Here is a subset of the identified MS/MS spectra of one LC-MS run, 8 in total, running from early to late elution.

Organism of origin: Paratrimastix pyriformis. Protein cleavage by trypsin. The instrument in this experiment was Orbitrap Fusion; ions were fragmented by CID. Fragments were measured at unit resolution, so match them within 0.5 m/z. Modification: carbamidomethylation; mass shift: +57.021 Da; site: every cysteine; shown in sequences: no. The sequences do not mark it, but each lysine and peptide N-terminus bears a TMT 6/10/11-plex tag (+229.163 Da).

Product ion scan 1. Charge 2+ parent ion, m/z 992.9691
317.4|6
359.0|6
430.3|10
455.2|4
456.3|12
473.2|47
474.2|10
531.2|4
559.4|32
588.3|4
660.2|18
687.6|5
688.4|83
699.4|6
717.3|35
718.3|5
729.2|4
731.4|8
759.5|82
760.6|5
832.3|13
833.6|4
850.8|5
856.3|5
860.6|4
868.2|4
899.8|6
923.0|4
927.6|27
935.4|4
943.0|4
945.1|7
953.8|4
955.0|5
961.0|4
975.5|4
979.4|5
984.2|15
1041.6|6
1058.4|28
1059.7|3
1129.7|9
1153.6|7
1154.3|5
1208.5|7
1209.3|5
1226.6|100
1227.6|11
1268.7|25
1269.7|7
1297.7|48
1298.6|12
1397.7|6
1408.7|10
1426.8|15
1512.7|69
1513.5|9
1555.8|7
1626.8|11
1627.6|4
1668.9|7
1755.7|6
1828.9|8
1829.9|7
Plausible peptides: {"SLEEAPAPEDEDNPSR": "confident, 99%"}
Formula: C79[13C]4H130N21[15N]O34 | Precursor mass error: +0.6 ppm | Cleavages seen: 12 of 15 | Protein: Cleavage stimulation factor subunit 3 (PAPYR_179, A0ABQ8UV28) | Protein positions: 763-778 | Taxon: Paratrimastix pyriformis
Interpreted peaks:
317.4|6 "b1"
359.0|6 "n/a"
430.3|10 "b2"
455.2|4 "n/a"
456.3|12 "y4-17"
473.2|47 "y4"
474.2|10 "y4 13C"
531.2|4 "n/a"
559.4|32 "b3"
588.3|4 "y5"
660.2|18 "n/a"
687.6|5 "n/a"
688.4|83 "b4"
699.4|6 "y6-18"
717.3|35 "y6"
718.3|5 "y6 13C"
729.2|4 "n/a"
731.4|8 "a5"
759.5|82 "b5"
760.6|5 "b5 13C"
832.3|13 "y7"
833.6|4 "n/a"
850.8|5 "n/a"
856.3|5 "n/a"
860.6|4 "n/a"
868.2|4 "n/a"
899.8|6 "n/a"
923.0|4 "n/a"
927.6|27 "b7"
935.4|4 "n/a"
943.0|4 "n/a"
945.1|7 "n/a"
953.8|4 "n/a"
955.0|5 "n/a"
961.0|4 "n/a"
975.5|4 "n/a"
979.4|5 "n/a"
984.2|15 "parent-18^2"
1041.6|6 "y9-17"
1058.4|28 "y9"
1059.7|3 "n/a"
1129.7|9 "y10"
1153.6|7 "b9"
1154.3|5 "n/a"
1208.5|7 "y11-18"
1209.3|5 "y11-18 13C"
1226.6|100 "y11"
1227.6|11 "y11 13C"
1268.7|25 "b10"
1269.7|7 "b10 13C"
1297.7|48 "y12"
1298.6|12 "y12 13C"
1397.7|6 "b11"
1408.7|10 "y13-18"
1426.8|15 "y13"
1512.7|69 "b12"
1513.5|9 "n/a"
1555.8|7 "y14"
1626.8|11 "b13"
1627.6|4 "n/a"
1668.9|7 "y15"
1755.7|6 "n/a"
1828.9|8 "n/a"
1829.9|7 "n/a"

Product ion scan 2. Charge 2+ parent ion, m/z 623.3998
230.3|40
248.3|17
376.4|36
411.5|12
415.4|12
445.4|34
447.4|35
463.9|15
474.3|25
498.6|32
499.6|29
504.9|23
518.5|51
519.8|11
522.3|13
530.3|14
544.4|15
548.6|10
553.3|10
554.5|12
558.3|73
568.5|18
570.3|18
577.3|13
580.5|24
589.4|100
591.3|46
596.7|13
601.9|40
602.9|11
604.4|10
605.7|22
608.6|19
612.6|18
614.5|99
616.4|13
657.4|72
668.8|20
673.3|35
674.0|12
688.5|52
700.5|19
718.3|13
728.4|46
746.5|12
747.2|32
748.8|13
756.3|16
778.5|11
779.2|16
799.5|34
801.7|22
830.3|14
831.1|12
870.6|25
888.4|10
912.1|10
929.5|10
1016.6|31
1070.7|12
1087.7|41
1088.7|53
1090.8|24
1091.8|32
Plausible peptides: {"SQLVAAAK": "confident, 99%"}
Formula: C50[13C]8H102N12[15N]2O15 | Precursor mass error: -0.6 ppm | Cleavages seen: 7 of 7 | Protein: Neuroblastoma-amplified sequence (PAPYR_3688, A0ABQ8UM75) | Protein positions: 380-387 | Taxon: Paratrimastix pyriformis
Interpreted peaks:
230.3|40 "n/a"
248.3|17 "n/a"
376.4|36 "y1"
411.5|12 "n/a"
415.4|12 "n/a"
445.4|34 "b2"
447.4|35 "y2"
463.9|15 "n/a"
474.3|25 "n/a"
498.6|32 "n/a"
499.6|29 "n/a"
504.9|23 "n/a"
518.5|51 "y3"
519.8|11 "n/a"
522.3|13 "n/a"
530.3|14 "a3"
544.4|15 "n/a"
548.6|10 "n/a"
553.3|10 "n/a"
554.5|12 "n/a"
558.3|73 "b3"
568.5|18 "n/a"
570.3|18 "n/a"
577.3|13 "n/a"
580.5|24 "n/a"
589.4|100 "y4"
591.3|46 "n/a"
596.7|13 "n/a"
601.9|40 "n/a"
602.9|11 "n/a"
604.4|10 "n/a"
605.7|22 "n/a"
608.6|19 "n/a"
612.6|18 "n/a"
614.5|99 "parent-18^2"
616.4|13 "n/a"
657.4|72 "b4"
668.8|20 "n/a"
673.3|35 "n/a"
674.0|12 "n/a"
688.5|52 "y5"
700.5|19 "n/a"
718.3|13 "n/a"
728.4|46 "b5"
746.5|12 "n/a"
747.2|32 "n/a"
748.8|13 "n/a"
756.3|16 "n/a"
778.5|11 "n/a"
779.2|16 "n/a"
799.5|34 "b6"
801.7|22 "y6"
830.3|14 "n/a"
831.1|12 "n/a"
870.6|25 "b7"
888.4|10 "n/a"
912.1|10 "n/a"
929.5|10 "y7"
1016.6|31 "n/a"
1070.7|12 "n/a"
1087.7|41 "n/a"
1088.7|53 "n/a"
1090.8|24 "n/a"
1091.8|32 "n/a"

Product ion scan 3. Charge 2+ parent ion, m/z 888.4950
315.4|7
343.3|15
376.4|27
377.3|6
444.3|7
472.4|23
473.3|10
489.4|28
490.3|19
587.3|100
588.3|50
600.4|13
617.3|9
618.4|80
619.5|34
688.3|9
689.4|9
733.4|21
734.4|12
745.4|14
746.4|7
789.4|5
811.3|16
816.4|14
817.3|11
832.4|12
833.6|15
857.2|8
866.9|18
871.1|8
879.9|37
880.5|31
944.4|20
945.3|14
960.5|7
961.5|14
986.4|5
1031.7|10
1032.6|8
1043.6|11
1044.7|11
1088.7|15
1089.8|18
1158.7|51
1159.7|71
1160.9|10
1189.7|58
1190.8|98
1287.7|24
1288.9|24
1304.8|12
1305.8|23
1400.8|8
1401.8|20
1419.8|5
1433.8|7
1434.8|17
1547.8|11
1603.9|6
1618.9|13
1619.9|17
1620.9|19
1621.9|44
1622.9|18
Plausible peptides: {"LEDTGAQVDELK": "confident, 99%"}
Formula: C71[13C]8H132N16[15N]2O27 | Precursor mass error: +2.0 ppm | Cleavages seen: 11 of 11 | Protein: Dynein heavy chain 17 (PAPYR_7802, A0ABQ8UEL3) | Protein positions: 3303-3314 | Taxon: Paratrimastix pyriformis
Interpreted peaks:
315.4|7 "a1"
343.3|15 "b1"
376.4|27 "y1"
377.3|6 "y1 13C"
444.3|7 "a2"
472.4|23 "b2"
473.3|10 "n/a"
489.4|28 "y2"
490.3|19 "n/a"
587.3|100 "b3"
588.3|50 "b3 13C"
600.4|13 "y3-18"
617.3|9 "n/a"
618.4|80 "y3"
619.5|34 "y3 13C"
688.3|9 "b4"
689.4|9 "n/a"
733.4|21 "y4"
734.4|12 "y4 13C"
745.4|14 "b5"
746.4|7 "b5 13C"
789.4|5 "n/a"
811.3|16 "n/a"
816.4|14 "b6"
817.3|11 "n/a"
832.4|12 "y5"
833.6|15 "n/a"
857.2|8 "n/a"
866.9|18 "n/a"
871.1|8 "n/a"
879.9|37 "parent-18^2"
880.5|31 "n/a"
944.4|20 "b7"
945.3|14 "b7 13C"
960.5|7 "y6"
961.5|14 "n/a"
986.4|5 "n/a"
1031.7|10 "y7"
1032.6|8 "y7 13C"
1043.6|11 "b8"
1044.7|11 "n/a"
1088.7|15 "y8"
1089.8|18 "n/a"
1158.7|51 "b9"
1159.7|71 "n/a"
1160.9|10 "n/a"
1189.7|58 "y9"
1190.8|98 "n/a"
1287.7|24 "b10"
1288.9|24 "b10 13C"
1304.8|12 "y10"
1305.8|23 "n/a"
1400.8|8 "b11"
1401.8|20 "n/a"
1419.8|5 "n/a"
1433.8|7 "y11"
1434.8|17 "n/a"
1547.8|11 "n/a"
1603.9|6 "n/a"
1618.9|13 "n/a"
1619.9|17 "n/a"
1620.9|19 "n/a"
1621.9|44 "n/a"
1622.9|18 "n/a"

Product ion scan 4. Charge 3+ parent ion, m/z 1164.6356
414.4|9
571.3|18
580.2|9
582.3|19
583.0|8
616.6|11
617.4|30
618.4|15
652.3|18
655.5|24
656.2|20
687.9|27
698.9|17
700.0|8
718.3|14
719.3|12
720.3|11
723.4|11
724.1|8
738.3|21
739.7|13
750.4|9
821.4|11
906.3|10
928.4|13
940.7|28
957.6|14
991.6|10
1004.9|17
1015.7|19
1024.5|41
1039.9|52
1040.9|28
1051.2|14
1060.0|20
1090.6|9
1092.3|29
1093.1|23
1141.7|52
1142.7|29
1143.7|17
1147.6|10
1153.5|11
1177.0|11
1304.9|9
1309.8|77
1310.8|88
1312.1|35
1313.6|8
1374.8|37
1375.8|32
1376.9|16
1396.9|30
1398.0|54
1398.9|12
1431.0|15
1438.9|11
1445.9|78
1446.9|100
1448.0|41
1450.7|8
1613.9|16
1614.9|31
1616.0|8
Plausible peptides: {"ALPAPAAGPADAAAAPAPAAATASPAPSPAATPSGK": "fairly confident, 90%"}
Formula: C149[13C]8H253N39[15N]2O48 | Precursor mass error: +0.7 ppm | Cleavages seen: 9 of 35 | Protein: Histidine ammonia-lyase (PAPYR_117, A0ABQ8UWS1) | Protein positions: 528-563 | Taxon: Paratrimastix pyriformis
Interpreted peaks:
414.4|9 "b2"
571.3|18 "n/a"
580.2|9 "n/a"
582.3|19 "n/a"
583.0|8 "n/a"
616.6|11 "n/a"
617.4|30 "y4"
618.4|15 "y4 13C"
652.3|18 "n/a"
655.5|24 "y12^2"
656.2|20 "n/a"
687.9|27 "n/a"
698.9|17 "y13^2"
700.0|8 "n/a"
718.3|14 "n/a"
719.3|12 "n/a"
720.3|11 "n/a"
723.4|11 "n/a"
724.1|8 "n/a"
738.3|21 "n/a"
739.7|13 "n/a"
750.4|9 "n/a"
821.4|11 "n/a"
906.3|10 "n/a"
928.4|13 "n/a"
940.7|28 "n/a"
957.6|14 "y8"
991.6|10 "n/a"
1004.9|17 "n/a"
1015.7|19 "n/a"
1024.5|41 "y21^2"
1039.9|52 "b23-18^2"
1040.9|28 "n/a"
1051.2|14 "n/a"
1060.0|20 "y22^2"
1090.6|9 "n/a"
1092.3|29 "b24^2"
1093.1|23 "n/a"
1141.7|52 "y10"
1142.7|29 "y10 13C"
1143.7|17 "n/a"
1147.6|10 "n/a"
1153.5|11 "n/a"
1177.0|11 "n/a"
1304.9|9 "n/a"
1309.8|77 "y12"
1310.8|88 "n/a"
1312.1|35 "n/a"
1313.6|8 "n/a"
1374.8|37 "b14"
1375.8|32 "b14 13C"
1376.9|16 "n/a"
1396.9|30 "y13"
1398.0|54 "n/a"
1398.9|12 "n/a"
1431.0|15 "n/a"
1438.9|11 "n/a"
1445.9|78 "b15"
1446.9|100 "y32-18^2"
1448.0|41 "n/a"
1450.7|8 "n/a"
1613.9|16 "b17"
1614.9|31 "n/a"
1616.0|8 "n/a"

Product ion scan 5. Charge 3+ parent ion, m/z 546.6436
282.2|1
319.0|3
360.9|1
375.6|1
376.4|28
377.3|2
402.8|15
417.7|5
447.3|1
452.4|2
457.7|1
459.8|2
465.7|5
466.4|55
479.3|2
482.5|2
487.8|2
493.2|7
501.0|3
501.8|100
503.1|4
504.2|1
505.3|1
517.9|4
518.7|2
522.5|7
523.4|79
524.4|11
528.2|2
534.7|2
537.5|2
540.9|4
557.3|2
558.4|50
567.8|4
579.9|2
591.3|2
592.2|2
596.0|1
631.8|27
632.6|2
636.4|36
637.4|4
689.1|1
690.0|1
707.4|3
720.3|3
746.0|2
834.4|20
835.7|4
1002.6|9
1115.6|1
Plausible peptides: {"MMVENPALFK": "confident, 99%"}
Formula: C69[13C]8H126N14[15N]2O18S2 | Precursor mass error: +0.2 ppm | Cleavages seen: 7 of 9 | Protein: urocanate hydratase (PAPYR_5116, A0ABQ8UQS3) | Protein positions: 365-374 | Taxon: Paratrimastix pyriformis
Interpreted peaks:
282.2|1 "n/a"
319.0|3 "n/a"
360.9|1 "n/a"
375.6|1 "n/a"
376.4|28 "y1"
377.3|2 "y1 13C"
402.8|15 "y5^2"
417.7|5 "b5^2"
447.3|1 "n/a"
452.4|2 "n/a"
457.7|1 "n/a"
459.8|2 "n/a"
465.7|5 "n/a"
466.4|55 "b6^2"
479.3|2 "n/a"
482.5|2 "n/a"
487.8|2 "n/a"
493.2|7 "n/a"
501.0|3 "n/a"
501.8|100 "b7^2"
503.1|4 "n/a"
504.2|1 "n/a"
505.3|1 "n/a"
517.9|4 "n/a"
518.7|2 "n/a"
522.5|7 "n/a"
523.4|79 "y2"
524.4|11 "n/a"
528.2|2 "n/a"
534.7|2 "n/a"
537.5|2 "n/a"
540.9|4 "parent-18^3"
557.3|2 "n/a"
558.4|50 "b8^2"
567.8|4 "n/a"
579.9|2 "n/a"
591.3|2 "b3"
592.2|2 "n/a"
596.0|1 "n/a"
631.8|27 "b9^2"
632.6|2 "n/a"
636.4|36 "y3"
637.4|4 "y3 13C"
689.1|1 "n/a"
690.0|1 "n/a"
707.4|3 "y4"
720.3|3 "b4"
746.0|2 "n/a"
834.4|20 "b5"
835.7|4 "n/a"
1002.6|9 "b7"
1115.6|1 "n/a"

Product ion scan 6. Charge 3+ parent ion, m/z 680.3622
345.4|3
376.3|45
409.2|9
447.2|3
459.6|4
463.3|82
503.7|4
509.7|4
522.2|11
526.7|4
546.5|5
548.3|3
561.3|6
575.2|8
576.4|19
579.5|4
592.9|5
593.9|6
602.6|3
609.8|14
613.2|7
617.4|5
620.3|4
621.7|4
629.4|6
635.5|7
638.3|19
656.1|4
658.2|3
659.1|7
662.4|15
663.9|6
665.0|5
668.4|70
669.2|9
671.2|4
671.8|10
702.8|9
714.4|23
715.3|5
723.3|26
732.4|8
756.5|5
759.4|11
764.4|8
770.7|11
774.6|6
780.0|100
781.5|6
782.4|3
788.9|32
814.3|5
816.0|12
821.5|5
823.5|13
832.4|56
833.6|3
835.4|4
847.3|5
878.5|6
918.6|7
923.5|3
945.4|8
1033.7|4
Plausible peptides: {"LIYDLADQGGEILSM(ox)R": "fairly confident, 90%"}
Formula: C86[13C]4H148N21[15N]O29S | Precursor mass error: +2.0 ppm | Cleavages seen: 8 of 15 | Protein: Histidine ammonia-lyase (PAPYR_117, A0ABQ8UWS1) | Protein positions: 649-664 | Taxon: Paratrimastix pyriformis
Interpreted peaks:
345.4|3 "n/a"
376.3|45 "n/a"
409.2|9 "y3"
447.2|3 "n/a"
459.6|4 "n/a"
463.3|82 "n/a"
503.7|4 "n/a"
509.7|4 "n/a"
522.2|11 "y4"
526.7|4 "n/a"
546.5|5 "n/a"
548.3|3 "n/a"
561.3|6 "y10^2"
575.2|8 "n/a"
576.4|19 "n/a"
579.5|4 "n/a"
592.9|5 "n/a"
593.9|6 "n/a"
602.6|3 "n/a"
609.8|14 "b9^2"
613.2|7 "n/a"
617.4|5 "y5-18"
620.3|4 "n/a"
621.7|4 "n/a"
629.4|6 "n/a"
635.5|7 "y5"
638.3|19 "b10^2"
656.1|4 "n/a"
658.2|3 "n/a"
659.1|7 "n/a"
662.4|15 "n/a"
663.9|6 "n/a"
665.0|5 "n/a"
668.4|70 "n/a"
669.2|9 "n/a"
671.2|4 "n/a"
671.8|10 "n/a"
702.8|9 "b11^2"
714.4|23 "n/a"
715.3|5 "n/a"
723.3|26 "n/a"
732.4|8 "n/a"
756.5|5 "n/a"
759.4|11 "b12^2"
764.4|8 "y6"
770.7|11 "n/a"
774.6|6 "n/a"
780.0|100 "n/a"
781.5|6 "n/a"
782.4|3 "n/a"
788.9|32 "n/a"
814.3|5 "n/a"
816.0|12 "b13^2"
821.5|5 "y7"
823.5|13 "n/a"
832.4|56 "n/a"
833.6|3 "n/a"
835.4|4 "n/a"
847.3|5 "n/a"
878.5|6 "y8"
918.6|7 "b6"
923.5|3 "n/a"
945.4|8 "n/a"
1033.7|4 "b7"

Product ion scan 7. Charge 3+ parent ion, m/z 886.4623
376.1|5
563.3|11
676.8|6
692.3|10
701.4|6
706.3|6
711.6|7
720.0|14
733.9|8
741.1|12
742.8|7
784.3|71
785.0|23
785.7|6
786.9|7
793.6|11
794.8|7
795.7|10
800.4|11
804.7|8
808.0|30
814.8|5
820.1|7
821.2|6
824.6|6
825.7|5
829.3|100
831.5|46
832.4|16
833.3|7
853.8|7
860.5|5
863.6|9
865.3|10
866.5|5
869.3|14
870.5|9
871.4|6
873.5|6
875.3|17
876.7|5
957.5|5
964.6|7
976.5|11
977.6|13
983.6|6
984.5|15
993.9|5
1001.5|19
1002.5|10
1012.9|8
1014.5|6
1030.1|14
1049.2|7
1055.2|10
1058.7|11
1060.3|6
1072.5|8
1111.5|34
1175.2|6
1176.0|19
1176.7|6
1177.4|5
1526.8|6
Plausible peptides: {"VTANTFIIM(ox)DSFALPVEGTETR": "fairly confident, 90%"}
Formula: C115[13C]4H190N27[15N]O38S | Precursor mass error: +1.1 ppm | Cleavages seen: 8 of 21 | Protein: COP9 signalosome complex subunit 5 (PAPYR_10535, A0ABQ8U5U2) | Protein positions: 70-91 | Taxon: Paratrimastix pyriformis
Interpreted peaks:
376.1|5 "n/a"
563.3|11 "y5"
676.8|6 "n/a"
692.3|10 "y6"
701.4|6 "n/a"
706.3|6 "n/a"
711.6|7 "n/a"
720.0|14 "b11^2"
733.9|8 "n/a"
741.1|12 "n/a"
742.8|7 "n/a"
784.3|71 "n/a"
785.0|23 "y14^2"
785.7|6 "n/a"
786.9|7 "n/a"
793.6|11 "b12^2"
794.8|7 "n/a"
795.7|10 "n/a"
800.4|11 "n/a"
804.7|8 "n/a"
808.0|30 "n/a"
814.8|5 "n/a"
820.1|7 "b13-18^2"
821.2|6 "n/a"
824.6|6 "n/a"
825.7|5 "n/a"
829.3|100 "b13^2"
831.5|46 "n/a"
832.4|16 "n/a"
833.3|7 "n/a"
853.8|7 "n/a"
860.5|5 "n/a"
863.6|9 "b6"
865.3|10 "n/a"
866.5|5 "n/a"
869.3|14 "n/a"
870.5|9 "n/a"
871.4|6 "n/a"
873.5|6 "n/a"
875.3|17 "n/a"
876.7|5 "b14-18^2"
957.5|5 "n/a"
964.6|7 "n/a"
976.5|11 "b7"
977.6|13 "n/a"
983.6|6 "n/a"
984.5|15 "y9-17"
993.9|5 "n/a"
1001.5|19 "y9"
1002.5|10 "y9 13C"
1012.9|8 "y18-18^2"
1014.5|6 "n/a"
1030.1|14 "n/a"
1049.2|7 "n/a"
1055.2|10 "n/a"
1058.7|11 "n/a"
1060.3|6 "n/a"
1072.5|8 "y10"
1111.5|34 "n/a"
1175.2|6 "n/a"
1176.0|19 "n/a"
1176.7|6 "n/a"
1177.4|5 "n/a"
1526.8|6 "n/a"

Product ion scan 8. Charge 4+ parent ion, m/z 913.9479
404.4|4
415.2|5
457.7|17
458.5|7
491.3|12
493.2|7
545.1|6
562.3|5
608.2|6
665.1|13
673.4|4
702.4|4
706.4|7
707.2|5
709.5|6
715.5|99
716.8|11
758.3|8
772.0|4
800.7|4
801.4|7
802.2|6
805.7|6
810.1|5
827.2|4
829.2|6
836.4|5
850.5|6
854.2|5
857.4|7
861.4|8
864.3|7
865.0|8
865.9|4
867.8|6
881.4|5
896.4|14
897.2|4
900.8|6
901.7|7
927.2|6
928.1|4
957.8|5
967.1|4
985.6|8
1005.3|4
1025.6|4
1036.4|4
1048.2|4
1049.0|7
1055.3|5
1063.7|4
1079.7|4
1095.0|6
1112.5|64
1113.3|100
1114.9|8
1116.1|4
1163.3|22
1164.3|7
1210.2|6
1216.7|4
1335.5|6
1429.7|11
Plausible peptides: {"DSLQQIADDLTPDADPSLLAQCAEFFASTQR": "fairly confident, 90%"}
Formula: C154[13C]4H247N40[15N]O56S | Precursor mass error: +1.6 ppm | Cleavages seen: 9 of 30 | Protein: Intraflagellar transport particle protein (PAPYR_13509, A0ABQ8U097) | Protein positions: 130-160 | Taxon: Paratrimastix pyriformis
Interpreted peaks:
404.4|4 "n/a"
415.2|5 "n/a"
457.7|17 "b6^2"
458.5|7 "n/a"
491.3|12 "y4"
493.2|7 "n/a"
545.1|6 "n/a"
562.3|5 "y5"
608.2|6 "n/a"
665.1|13 "b10^2"
673.4|4 "b4"
702.4|4 "n/a"
706.4|7 "n/a"
707.2|5 "n/a"
709.5|6 "n/a"
715.5|99 "b11^2"
716.8|11 "n/a"
758.3|8 "n/a"
772.0|4 "n/a"
800.7|4 "n/a"
801.4|7 "b5"
802.2|6 "n/a"
805.7|6 "n/a"
810.1|5 "n/a"
827.2|4 "n/a"
829.2|6 "n/a"
836.4|5 "n/a"
850.5|6 "n/a"
854.2|5 "n/a"
857.4|7 "n/a"
861.4|8 "n/a"
864.3|7 "n/a"
865.0|8 "y15^2"
865.9|4 "n/a"
867.8|6 "n/a"
881.4|5 "n/a"
896.4|14 "b6-18"
897.2|4 "b6-18 13C"
900.8|6 "n/a"
901.7|7 "n/a"
927.2|6 "n/a"
928.1|4 "n/a"
957.8|5 "n/a"
967.1|4 "n/a"
985.6|8 "b7 or y8"
1005.3|4 "n/a"
1025.6|4 "n/a"
1036.4|4 "n/a"
1048.2|4 "n/a"
1049.0|7 "n/a"
1055.3|5 "n/a"
1063.7|4 "n/a"
1079.7|4 "n/a"
1095.0|6 "n/a"
1112.5|64 "y20^2"
1113.3|100 "n/a"
1114.9|8 "n/a"
1116.1|4 "n/a"
1163.3|22 "y21^2"
1164.3|7 "n/a"
1210.2|6 "n/a"
1216.7|4 "y10"
1335.5|6 "n/a"
1429.7|11 "b11"